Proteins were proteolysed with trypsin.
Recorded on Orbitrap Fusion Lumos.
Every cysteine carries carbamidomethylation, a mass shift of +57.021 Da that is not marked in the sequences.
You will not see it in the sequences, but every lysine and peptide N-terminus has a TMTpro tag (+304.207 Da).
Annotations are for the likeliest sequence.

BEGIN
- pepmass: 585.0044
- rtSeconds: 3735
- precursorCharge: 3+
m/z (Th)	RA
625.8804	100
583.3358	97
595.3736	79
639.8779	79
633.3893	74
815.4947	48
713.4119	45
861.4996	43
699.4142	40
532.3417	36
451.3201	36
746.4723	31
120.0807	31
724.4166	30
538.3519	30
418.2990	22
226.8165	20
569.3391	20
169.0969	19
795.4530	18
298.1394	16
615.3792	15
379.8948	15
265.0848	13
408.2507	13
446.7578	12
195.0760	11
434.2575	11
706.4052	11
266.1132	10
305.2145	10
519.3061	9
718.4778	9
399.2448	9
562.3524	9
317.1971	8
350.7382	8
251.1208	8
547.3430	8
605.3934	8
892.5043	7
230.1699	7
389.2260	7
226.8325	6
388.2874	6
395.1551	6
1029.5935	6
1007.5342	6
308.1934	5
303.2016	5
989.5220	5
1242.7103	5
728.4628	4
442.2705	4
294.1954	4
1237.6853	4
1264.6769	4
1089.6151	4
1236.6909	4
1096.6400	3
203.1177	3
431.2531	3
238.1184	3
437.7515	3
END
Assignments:
451.3201: y1 +K
538.3519: y2 +S
595.3736: y3 +G
724.4166: y4 +E
795.4530: y5 +A
892.5043: y6 +P
446.7578: y6(2+)
1007.5342: y7 +S(fo)
418.2990: b1 +L
532.3417: b2 +N
633.3893: b3 +T
746.4723: b4 +L
861.4996: b5 +S(fo)
1029.5935: b7 +PA
706.4052: y4-H2O
389.2260: y5-H2O(2+)
437.7515: y6-H2O(2+)
989.5220: y7-H2O
615.3792: b3-H2O
728.4628: b4-H2O
605.3934: a3
718.4778: a4
298.1394: PAE internal
305.2145: tag ion
Candidate peptides:
#1 LNTLS(fo)PAEGSK (90%)
PTMs: formylation on S5; Mass error: -0.1 ppm; Bonds covered: 10 of 10; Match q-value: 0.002; Precursor neutral mass: 1751.991 Da; Order taken from the database: none